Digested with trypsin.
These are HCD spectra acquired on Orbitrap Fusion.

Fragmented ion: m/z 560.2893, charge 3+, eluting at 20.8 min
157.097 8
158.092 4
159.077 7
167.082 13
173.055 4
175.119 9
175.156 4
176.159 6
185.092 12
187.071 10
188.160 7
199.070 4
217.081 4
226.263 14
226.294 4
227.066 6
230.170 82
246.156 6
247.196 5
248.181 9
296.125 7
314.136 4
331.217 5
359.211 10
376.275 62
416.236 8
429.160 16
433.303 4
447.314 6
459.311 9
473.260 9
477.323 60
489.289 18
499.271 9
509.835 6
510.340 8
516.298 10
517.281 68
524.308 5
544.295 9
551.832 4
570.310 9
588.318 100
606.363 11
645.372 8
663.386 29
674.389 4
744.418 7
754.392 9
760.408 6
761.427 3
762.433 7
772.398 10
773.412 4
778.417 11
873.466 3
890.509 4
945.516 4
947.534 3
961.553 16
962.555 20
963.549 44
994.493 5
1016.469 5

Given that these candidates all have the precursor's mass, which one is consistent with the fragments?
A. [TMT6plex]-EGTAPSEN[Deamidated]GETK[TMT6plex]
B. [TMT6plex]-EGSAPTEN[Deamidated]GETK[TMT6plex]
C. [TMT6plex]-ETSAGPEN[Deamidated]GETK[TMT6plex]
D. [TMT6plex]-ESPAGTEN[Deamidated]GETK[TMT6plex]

(A)

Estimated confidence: almost certain
Peaks accounted for: 157.097 -> internal PS-CO; 159.077 -> internal GT; 167.082 -> internal PS-H2O; 173.055 -> internal N[Deamidated]G; 185.092 -> internal PS; 187.071 -> internal GE; 199.070 -> internal SE-H2O; 217.081 -> internal SE; 230.170 -> intact tag; 296.125 -> internal PSE-H2O; 314.136 -> internal PSE; 331.217 -> a1; 359.211 -> b1; 376.275 -> y1; 416.236 -> b2; 429.160 -> internal PSEN[Deamidated]; 459.311 -> y2-H2O; 477.323 -> y2; 489.289 -> a3; 499.271 -> b3-H2O; 517.281 -> b3; 570.310 -> b4-H2O; 588.318 -> b4; 606.363 -> y3; 645.372 -> y4-H2O; 663.386 -> y4; 754.392 -> b6-H2O; 760.408 -> y5-H2O; 772.398 -> b6; 778.417 -> y5; 994.493 -> y7; 1016.469 -> b8